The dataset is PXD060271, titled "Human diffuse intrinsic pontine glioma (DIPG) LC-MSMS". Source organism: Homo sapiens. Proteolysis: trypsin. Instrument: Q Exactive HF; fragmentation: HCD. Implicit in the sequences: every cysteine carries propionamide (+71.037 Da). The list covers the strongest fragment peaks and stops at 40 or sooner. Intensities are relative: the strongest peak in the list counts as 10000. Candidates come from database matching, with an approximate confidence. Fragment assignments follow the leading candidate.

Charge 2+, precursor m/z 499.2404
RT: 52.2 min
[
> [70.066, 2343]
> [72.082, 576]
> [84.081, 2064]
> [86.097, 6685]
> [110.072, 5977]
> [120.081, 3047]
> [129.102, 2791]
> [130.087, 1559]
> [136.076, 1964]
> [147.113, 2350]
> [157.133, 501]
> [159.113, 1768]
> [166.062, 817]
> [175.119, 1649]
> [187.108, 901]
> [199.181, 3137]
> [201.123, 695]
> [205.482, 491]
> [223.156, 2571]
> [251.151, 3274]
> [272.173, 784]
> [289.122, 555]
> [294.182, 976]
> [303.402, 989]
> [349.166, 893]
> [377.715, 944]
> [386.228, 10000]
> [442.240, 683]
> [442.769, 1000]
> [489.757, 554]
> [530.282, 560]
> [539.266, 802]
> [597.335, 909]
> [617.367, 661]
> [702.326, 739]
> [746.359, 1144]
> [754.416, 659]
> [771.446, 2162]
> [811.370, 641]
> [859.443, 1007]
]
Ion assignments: none made
Top candidate: unassigned
Precursor neutral mass: 996.466 Da